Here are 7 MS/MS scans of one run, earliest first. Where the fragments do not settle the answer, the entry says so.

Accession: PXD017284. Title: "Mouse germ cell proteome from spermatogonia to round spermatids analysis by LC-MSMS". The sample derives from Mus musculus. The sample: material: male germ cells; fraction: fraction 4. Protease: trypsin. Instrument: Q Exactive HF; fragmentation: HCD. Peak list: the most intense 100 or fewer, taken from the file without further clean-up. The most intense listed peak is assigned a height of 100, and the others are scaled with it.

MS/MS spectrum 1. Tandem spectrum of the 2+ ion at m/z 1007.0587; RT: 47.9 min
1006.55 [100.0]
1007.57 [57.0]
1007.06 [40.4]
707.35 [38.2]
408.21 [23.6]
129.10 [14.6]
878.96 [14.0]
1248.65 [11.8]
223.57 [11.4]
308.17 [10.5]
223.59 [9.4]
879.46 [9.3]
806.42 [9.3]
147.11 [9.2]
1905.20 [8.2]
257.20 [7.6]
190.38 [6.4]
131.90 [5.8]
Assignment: KKPAGPSVSELIVQ[Deamidated]AVSSSK, 0.85
Monoisotopic mass: 2012.1154 Da
Backbone bonds with an ion: 6 of 19
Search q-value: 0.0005
From protein: Histone H1.1 (H1-1, P43275)
Position in protein: 35-54
Protein's organism: Mus musculus
Observed mass: 2012.103 Da
Fragment annotation: y1-H2O (129.10); y1 (147.11); b2 (257.20); y4 (408.21); y7 (707.35); y8 (806.42); y18++ (878.96); y18++ M+1 (879.46); precursor++ (1007.06); precursor++ M+1 (1007.57); y12 (1248.65)

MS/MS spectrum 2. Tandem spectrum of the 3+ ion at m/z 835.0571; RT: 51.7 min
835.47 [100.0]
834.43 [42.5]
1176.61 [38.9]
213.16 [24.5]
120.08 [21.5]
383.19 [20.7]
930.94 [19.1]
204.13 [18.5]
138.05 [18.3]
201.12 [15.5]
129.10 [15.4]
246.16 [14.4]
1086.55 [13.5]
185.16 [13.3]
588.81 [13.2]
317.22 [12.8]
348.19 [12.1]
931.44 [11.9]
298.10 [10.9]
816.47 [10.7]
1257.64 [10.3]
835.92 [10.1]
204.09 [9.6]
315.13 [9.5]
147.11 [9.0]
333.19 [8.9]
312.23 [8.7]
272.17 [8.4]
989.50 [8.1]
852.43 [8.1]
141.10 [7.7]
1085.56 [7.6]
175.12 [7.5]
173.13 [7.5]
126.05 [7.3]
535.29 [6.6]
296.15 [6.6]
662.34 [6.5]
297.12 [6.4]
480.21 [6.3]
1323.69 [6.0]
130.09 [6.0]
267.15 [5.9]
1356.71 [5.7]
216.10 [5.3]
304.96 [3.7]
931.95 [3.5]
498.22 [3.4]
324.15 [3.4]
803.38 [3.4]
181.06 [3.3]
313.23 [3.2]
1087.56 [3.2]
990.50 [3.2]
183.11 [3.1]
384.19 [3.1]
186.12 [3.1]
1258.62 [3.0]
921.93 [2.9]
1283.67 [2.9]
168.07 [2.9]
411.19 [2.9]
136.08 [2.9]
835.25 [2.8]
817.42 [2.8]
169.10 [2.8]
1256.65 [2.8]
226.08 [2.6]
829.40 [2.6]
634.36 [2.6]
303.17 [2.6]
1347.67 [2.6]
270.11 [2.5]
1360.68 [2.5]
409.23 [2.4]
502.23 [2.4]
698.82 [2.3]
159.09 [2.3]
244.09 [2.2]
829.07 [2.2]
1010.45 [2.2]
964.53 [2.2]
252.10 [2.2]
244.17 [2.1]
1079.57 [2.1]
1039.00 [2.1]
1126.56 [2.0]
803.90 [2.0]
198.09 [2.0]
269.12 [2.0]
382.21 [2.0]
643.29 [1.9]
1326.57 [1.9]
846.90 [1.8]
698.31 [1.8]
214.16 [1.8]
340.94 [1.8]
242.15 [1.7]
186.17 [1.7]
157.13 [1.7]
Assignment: QN[Deamidated]AISQPASGSTFSHHSMVSMLGK, 0.98
Monoisotopic mass: 2502.1631 Da
Backbone bonds with an ion: 13 of 23
Observed mass: 2502.149 Da
Fragment annotation: imm(F) (120.08); y1-H2O (129.10); y1-NH3 (130.09); y1 (147.11); y2-H2O (186.12); y2 (204.13); a2 (216.10); b2-H2O (226.08); b2 (244.09); b3-H2O (297.12); b3-NH3 (298.10); b3 (315.13); y3 (317.22); b4-NH3 (411.19); b5-NH3 (498.22); y5 (535.29); y6 (634.36); b6 (643.29); y15++ (803.38); precursor-H2O+++ (829.07); precursor-H2O+++ M+1 (829.40); y16++ (846.90); y8 (852.43); y18-H2O++ (921.93); y18++ (930.94); y18++ M+1 (931.44); y18++ M+2 (931.95); y9 (989.50); y9 M+1 (990.50); y10 (1126.56)

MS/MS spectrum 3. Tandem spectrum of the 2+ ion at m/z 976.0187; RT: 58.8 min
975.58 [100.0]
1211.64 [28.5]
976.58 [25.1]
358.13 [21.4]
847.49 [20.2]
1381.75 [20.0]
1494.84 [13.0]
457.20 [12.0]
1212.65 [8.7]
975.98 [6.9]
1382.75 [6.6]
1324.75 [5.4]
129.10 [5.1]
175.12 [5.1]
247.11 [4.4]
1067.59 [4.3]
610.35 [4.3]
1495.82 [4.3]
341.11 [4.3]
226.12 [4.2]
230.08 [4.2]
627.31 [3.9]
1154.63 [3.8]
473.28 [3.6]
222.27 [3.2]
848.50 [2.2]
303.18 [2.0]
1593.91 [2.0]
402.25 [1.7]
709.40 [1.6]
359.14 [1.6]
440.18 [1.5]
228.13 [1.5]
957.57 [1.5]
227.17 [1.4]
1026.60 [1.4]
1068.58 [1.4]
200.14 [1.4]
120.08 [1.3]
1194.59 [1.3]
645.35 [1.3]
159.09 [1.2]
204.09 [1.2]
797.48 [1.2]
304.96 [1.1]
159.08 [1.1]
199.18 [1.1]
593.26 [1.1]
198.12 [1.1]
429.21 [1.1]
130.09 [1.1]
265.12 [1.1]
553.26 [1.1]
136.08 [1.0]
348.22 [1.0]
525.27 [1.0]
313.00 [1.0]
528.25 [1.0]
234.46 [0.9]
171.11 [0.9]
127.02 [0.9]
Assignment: NN[Deamidated]QVLGIGSGSTIVHAVQR, 0.80; alternatively N[Deamidated]NQVLGIGSGSTIVHAVQR, 0.20
From protein: Ribose-5-phosphate isomerase (Rpia, P47968)
Position in protein: 89-107
Protein's organism: Mus musculus
Observed mass: 1950.023 Da
Fragment annotation (best match): int LG (171.11); y1 (175.12); int QV-CO (200.14); int QV (228.13); b2 (230.08); y2 (303.18); b3-NH3 (341.11); b3 (358.13); b3 M+1 (359.14); y3 (402.25); a4 (429.21); b4-NH3 (440.18); b4 (457.20); y4 (473.28); b5-NH3 (553.26); y5 (610.35); b6 (627.31); y6 (709.40); y10 (1067.59); y11 (1154.63); y12 (1211.64); y12 M+1 (1212.65); y13 (1324.75); y14 (1381.75); y14 M+1 (1382.75); y15 (1494.84); y16 (1593.91)

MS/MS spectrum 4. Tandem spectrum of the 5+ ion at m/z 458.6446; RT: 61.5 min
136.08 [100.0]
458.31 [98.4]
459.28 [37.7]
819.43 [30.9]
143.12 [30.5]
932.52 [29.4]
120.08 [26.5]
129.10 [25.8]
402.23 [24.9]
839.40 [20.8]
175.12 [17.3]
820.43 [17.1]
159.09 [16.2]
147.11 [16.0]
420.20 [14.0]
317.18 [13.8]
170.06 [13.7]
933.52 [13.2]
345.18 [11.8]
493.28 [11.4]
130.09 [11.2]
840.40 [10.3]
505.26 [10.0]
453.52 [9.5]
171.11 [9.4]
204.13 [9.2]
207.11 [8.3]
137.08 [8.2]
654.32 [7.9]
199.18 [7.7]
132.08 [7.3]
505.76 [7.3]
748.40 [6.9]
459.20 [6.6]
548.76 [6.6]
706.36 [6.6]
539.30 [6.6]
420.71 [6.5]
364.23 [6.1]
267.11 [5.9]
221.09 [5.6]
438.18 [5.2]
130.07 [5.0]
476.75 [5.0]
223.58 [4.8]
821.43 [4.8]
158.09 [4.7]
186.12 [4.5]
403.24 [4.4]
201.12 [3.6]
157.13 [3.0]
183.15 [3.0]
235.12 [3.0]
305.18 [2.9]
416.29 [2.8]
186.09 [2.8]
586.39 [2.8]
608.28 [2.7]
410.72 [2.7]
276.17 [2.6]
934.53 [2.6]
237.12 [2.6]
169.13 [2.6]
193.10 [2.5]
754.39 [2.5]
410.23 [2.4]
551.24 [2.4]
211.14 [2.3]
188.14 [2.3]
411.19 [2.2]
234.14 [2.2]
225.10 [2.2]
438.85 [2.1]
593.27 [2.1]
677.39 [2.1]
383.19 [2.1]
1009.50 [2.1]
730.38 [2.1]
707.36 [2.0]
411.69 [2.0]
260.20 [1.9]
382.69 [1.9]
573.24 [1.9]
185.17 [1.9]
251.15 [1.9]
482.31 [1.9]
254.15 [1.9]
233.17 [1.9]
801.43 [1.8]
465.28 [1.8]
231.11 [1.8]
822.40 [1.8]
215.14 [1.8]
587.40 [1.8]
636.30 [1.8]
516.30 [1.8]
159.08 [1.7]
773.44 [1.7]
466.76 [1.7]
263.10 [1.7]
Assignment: LIHEPSAALLAYGIGQDHPTGK selected as M+1, 0.99
Monoisotopic mass: 2287.1961 Da
Backbone bonds with an ion: 14 of 21
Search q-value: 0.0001
From protein: Heat shock 70 kDa protein 14 (Hspa14, Q99M31)
Position in protein: 169-190
Protein's organism: Mus musculus
Observed mass: 2288.187 Da (M+1 peak)
Fragment annotation: y1-H2O (129.10); y1-NH3 (130.09); imm(Y) (136.08); imm(Y) M+1 (137.08); int GI-CO (143.12); y1 (147.11); int GQ-CO (158.09); int SA (159.08); int GI (171.11); int GQ (186.09); y2-H2O (186.12); int YG-CO (193.10); a2 (199.18); y2 (204.13); int YG (221.09); int IH (251.15); int HE (267.11); y3 (305.18); b3 (364.23); y7-H2O++ (382.69); y7-NH3++ (383.19); y4 (402.23); y4 M+1 (403.24); b8++ (410.23); y8-H2O++ (411.19); y8-H2O++ M+1 (411.69); y8++ (420.20); y8++ M+1 (420.71); a4 (465.28); b9++ (466.76); y9++ (476.75); b4 (493.28); y10++ (505.26); y10++ M+1 (505.76); y5 (539.30); y6-H2O (636.30); y6 (654.32); b7-H2O (730.38); b7 (748.40); b8-H2O (801.43); b8 (819.43); b8 M+1 (820.43); b8 M+2 (821.43); y8 (839.40); y8 M+1 (840.40); b9 (932.52); b9 M+1 (933.52); y10 (1009.50)

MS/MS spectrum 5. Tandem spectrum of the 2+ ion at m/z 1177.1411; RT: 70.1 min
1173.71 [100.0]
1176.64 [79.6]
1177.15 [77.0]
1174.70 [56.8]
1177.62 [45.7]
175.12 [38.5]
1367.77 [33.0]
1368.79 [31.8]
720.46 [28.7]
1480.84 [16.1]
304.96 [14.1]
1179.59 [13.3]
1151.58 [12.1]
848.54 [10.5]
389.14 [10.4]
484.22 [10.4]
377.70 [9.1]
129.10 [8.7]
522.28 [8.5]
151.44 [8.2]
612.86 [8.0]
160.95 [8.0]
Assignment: WDSIQELLGHPVEKPVVLHR selected as M+1, 0.90
Monoisotopic mass: 2351.2750 Da
Backbone bonds with an ion: 6 of 19
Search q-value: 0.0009
From protein: Phagosome assembly factor 1 (Phaf1, Q922R1)
Position in protein: 351-370
Protein's organism: Mus musculus
Observed mass: 2352.268 Da (M+1 peak)
Fragment annotation: y1 (175.12); b3 (389.14); b4-H2O (484.22); y6 (720.46); y7 (848.54); a10 (1151.58); y10 (1173.71); precursor++ (1176.64); b10 (1179.59); y12 (1367.77)

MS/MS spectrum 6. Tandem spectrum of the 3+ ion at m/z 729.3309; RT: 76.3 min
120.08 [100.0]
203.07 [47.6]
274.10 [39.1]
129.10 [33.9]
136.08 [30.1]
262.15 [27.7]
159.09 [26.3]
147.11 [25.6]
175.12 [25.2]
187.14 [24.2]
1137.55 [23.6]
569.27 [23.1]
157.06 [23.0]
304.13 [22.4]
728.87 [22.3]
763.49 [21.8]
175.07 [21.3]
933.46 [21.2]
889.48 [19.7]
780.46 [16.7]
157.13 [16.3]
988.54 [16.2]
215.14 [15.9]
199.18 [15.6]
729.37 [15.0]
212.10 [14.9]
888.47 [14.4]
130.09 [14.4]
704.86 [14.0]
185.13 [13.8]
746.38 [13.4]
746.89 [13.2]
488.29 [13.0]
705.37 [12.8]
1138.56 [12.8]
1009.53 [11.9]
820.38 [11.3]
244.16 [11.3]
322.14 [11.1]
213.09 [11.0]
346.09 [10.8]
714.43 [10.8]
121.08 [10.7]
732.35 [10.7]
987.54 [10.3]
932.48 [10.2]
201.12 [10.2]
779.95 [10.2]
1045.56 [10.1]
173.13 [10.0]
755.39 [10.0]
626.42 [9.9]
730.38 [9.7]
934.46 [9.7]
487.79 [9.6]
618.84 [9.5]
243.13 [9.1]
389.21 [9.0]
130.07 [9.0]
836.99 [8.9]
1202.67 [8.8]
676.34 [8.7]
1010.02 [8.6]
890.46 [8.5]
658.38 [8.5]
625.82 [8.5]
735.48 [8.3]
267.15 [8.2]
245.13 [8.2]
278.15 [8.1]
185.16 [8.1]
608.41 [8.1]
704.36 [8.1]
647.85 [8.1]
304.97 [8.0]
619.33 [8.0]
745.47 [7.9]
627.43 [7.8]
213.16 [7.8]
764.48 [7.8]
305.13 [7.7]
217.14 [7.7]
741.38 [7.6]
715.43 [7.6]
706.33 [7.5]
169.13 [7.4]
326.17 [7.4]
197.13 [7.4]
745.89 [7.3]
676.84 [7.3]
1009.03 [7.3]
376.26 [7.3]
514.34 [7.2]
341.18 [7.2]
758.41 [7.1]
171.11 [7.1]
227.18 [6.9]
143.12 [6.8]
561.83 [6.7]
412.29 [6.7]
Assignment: unidentified
Observed mass: 2184.971 Da

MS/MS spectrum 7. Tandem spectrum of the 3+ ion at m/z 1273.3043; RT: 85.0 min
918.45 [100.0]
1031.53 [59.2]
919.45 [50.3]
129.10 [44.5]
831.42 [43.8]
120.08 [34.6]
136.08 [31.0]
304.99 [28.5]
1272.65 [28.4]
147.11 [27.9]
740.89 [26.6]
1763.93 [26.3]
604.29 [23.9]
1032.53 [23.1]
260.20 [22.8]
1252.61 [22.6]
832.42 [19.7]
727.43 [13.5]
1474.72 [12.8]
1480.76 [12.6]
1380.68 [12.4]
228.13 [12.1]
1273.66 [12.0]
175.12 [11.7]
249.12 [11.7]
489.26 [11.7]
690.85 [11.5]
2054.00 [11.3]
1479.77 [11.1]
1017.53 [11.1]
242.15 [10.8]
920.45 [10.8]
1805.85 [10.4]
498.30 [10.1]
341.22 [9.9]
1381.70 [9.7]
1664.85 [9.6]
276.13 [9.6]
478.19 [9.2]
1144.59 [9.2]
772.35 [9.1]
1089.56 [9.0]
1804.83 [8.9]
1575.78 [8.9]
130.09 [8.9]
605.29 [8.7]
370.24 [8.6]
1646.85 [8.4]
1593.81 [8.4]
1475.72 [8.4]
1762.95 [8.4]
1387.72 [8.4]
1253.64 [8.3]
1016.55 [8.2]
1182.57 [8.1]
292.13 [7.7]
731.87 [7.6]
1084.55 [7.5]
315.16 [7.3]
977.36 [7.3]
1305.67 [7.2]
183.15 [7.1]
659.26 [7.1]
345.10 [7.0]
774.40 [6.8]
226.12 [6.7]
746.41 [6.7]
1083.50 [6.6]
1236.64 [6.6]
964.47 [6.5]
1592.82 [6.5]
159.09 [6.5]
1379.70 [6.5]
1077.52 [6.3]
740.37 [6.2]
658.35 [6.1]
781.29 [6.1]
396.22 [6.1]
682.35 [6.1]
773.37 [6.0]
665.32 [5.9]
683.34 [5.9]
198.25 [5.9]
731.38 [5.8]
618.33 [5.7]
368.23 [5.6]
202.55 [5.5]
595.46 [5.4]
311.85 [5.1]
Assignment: KAAVQTFQNTYQVLAVTFNDTSDQIISGGIDNDIK selected as M+3, 0.95
Monoisotopic mass: 3813.9061 Da
Backbone bonds with an ion: 22 of 34
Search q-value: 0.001
From protein: U5 small nuclear ribonucleoprotein 40 kDa protein (Snrnp40, Q6PE01)
Position in protein: 185-219
Protein's organism: Mus musculus
Observed mass: 3816.891 Da (M+3 peak)
Fragment annotation: imm(F) (120.08); y1-H2O (129.10); y1-NH3 (130.09); imm(Y) (136.08); y1 (147.11); int VQ (228.13); int QI (242.15); int TF (249.12); y2 (260.20); int FQ (276.13); int YQ (292.13); int ISGG (315.16); int QVL (341.22); int DND (345.10); b4 (370.24); int TFND (478.19); y4 (489.26); b5 (498.30); y5 (604.29); y5 M+1 (605.29); b12++ (690.85); b13-H2O++ (731.38); b13-NH3++ (731.87); b13++ (740.37); b7 (746.41); y7 (774.40); y8 (831.42); y8 M+1 (832.42); y9 (918.45); y9 M+1 (919.45); y9 M+2 (920.45); y10 (1031.53); y10 M+1 (1032.53); b10 (1089.56); y11 (1144.59); b11 (1252.61); b12 (1380.68); b12 M+1 (1381.70); y13 (1387.72); y14 (1474.72); y14 M+1 (1475.72); b13 (1479.77); y15 (1575.78); b14 (1592.82); b15-NH3 (1646.85); b16 (1762.95); y17 (1804.83)